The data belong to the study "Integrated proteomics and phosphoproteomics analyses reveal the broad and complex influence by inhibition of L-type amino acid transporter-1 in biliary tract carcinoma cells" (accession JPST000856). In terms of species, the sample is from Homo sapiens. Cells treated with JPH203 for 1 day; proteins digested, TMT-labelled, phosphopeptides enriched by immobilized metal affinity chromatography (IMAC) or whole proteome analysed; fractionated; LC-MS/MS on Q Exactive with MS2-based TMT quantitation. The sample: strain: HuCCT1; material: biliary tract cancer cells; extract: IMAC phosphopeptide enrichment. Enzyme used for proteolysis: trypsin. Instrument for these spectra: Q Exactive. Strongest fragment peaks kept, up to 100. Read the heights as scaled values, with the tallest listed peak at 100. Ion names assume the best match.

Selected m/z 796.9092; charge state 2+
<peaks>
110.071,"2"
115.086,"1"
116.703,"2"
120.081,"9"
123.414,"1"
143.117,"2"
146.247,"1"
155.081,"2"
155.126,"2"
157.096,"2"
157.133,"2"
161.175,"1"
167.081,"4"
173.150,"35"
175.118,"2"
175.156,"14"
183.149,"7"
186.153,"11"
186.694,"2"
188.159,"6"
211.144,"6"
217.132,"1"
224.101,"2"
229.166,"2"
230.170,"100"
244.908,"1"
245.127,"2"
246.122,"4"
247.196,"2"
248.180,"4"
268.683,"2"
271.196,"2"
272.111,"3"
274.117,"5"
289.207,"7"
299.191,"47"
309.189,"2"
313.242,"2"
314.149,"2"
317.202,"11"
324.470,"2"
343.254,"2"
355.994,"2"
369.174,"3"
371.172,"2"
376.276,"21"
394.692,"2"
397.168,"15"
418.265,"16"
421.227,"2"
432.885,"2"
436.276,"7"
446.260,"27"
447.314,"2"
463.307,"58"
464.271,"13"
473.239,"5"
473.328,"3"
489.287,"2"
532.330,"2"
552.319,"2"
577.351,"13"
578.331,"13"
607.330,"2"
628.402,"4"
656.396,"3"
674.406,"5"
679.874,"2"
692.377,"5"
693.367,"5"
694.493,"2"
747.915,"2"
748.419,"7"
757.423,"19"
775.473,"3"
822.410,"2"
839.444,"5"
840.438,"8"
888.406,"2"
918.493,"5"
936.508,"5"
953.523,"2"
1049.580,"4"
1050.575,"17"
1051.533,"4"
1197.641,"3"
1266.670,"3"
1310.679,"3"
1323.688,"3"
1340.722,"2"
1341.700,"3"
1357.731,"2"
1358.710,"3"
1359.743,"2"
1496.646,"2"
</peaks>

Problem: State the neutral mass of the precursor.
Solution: 1591.804 Da, found by subtracting 1.00728 from the m/z and multiplying the difference by 2.

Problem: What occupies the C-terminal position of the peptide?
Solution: K = lysine.

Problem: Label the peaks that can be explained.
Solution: 120.08 = Imm-F, 230.17 = tag ion, 369.17 = a1, 376.28 = y1, 397.17 = b1, 446.26 = b2-H3PO4, 463.31 = y2, 473.24 = internal-PLFD, 577.35 = y3, 656.40 = b4-H3PO4, 692.38 = y4, 747.92 = p-H3PO4^2+, 839.44 = y5, 918.49 = b6-H3PO4, 1049.58 = y7

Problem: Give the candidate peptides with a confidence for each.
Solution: (tmt)-S(ph)FPLFDNSK(tmt) (0.99)

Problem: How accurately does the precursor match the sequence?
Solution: The mass error is -0.9 ppm, as the calculated m/z is 796.9099.

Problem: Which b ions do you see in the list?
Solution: b1.